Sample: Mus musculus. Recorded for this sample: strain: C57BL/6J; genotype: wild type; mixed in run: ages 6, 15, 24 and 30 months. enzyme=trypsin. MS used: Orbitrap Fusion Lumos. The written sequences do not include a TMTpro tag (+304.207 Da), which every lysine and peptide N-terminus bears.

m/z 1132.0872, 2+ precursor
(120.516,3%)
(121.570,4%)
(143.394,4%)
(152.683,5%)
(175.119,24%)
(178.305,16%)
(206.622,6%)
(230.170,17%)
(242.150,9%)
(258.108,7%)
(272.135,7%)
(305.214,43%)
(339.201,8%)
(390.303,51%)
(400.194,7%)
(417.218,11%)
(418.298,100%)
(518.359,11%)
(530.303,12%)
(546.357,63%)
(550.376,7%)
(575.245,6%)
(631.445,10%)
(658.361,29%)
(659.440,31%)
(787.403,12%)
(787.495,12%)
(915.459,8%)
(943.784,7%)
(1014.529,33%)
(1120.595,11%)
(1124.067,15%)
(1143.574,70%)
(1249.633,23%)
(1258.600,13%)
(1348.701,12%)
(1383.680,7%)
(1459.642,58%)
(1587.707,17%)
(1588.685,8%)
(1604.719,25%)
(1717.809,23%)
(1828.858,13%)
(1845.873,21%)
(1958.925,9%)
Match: IQIQW(diox)DEVQEQLQNR
ID confidence: probable, 90%
Elemental formula: C91[13C]7H156N26[15N]2O33
Calculated monoisotopic mass: 2262.1565 Da
Matched intensity: 85%
Bonds covered: 13 of 14
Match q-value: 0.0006
Measured neutral mass: 2262.160 Da
Interpreted peaks: y(1) 175.119; internal-QI 242.150; internal-QE 258.108; y(2)-NH3 272.135; tag ion 305.214; a(1) 390.303; y(3)-NH3 400.194; y(3) 417.218; b(1) 418.298; a(2) 518.359; y(4) 530.303; b(2) 546.357; internal-IQW(diox)D 575.245; a(3) 631.445; y(5) 658.361; b(3) 659.440; y(6) 787.403; b(4) 787.495; y(7) 915.459; y(8) 1014.529; b(6) 1120.595; y(9) 1143.574; b(7) 1249.633; y(10) 1258.600; b(8) 1348.701; y(11)-NH3 1459.642; y(12)-NH3 1587.707; y(12) 1604.719; y(13) 1717.809; y(14) 1845.873